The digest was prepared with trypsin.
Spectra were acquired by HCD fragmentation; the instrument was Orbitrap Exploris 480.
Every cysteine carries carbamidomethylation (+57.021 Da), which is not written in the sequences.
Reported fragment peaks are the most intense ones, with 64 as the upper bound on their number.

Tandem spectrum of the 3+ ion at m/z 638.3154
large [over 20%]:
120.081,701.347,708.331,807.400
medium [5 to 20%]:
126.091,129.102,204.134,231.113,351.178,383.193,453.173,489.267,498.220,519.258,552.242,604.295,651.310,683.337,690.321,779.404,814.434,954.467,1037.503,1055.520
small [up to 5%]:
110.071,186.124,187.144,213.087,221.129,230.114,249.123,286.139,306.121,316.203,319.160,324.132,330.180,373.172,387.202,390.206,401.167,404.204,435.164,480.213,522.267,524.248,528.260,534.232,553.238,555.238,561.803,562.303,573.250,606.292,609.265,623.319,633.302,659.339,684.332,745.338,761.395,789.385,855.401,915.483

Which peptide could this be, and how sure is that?
#1 EGHEVVGVFTIPDK[Malonyl]DGK | high, 99%

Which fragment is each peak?
807.400: b8, 120.081: imm. F, 708.331: b7, 651.310: b6, 552.242: b5, 231.113: int FT-H2O, 1037.503: b10-H2O, 954.467: b9, 453.173: b4, 204.134: y2, 1055.520: b10, 519.258: b10-H2O(2+), 129.102: y1-H2O, 690.321: b7-H2O, 779.404: a8, 324.132: b3, 319.160: y3, 789.385: b8-H2O, 249.123: int FT, 534.232: b5-H2O, 633.302: b6-H2O, 435.164: b4-H2O, 524.248: a5, 745.338: y6, 373.172: y6(2+), 528.260: b10(2+), 110.071: imm. H, 623.319: a6, 855.401: b15(2+), 404.204: b8(2+), 213.087: int PD, 221.129: int FT-CO, 306.121: b3-H2O, 186.124: y2-H2O

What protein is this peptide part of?
Cytosolic 10-formyltetrahydrofolate dehydrogenase (Aldh1l1, Q8R0Y6), residues 22 to 38.

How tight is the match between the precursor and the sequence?
Using the theoretical m/z of 638.3144, one obtains an error of +1.5 ppm.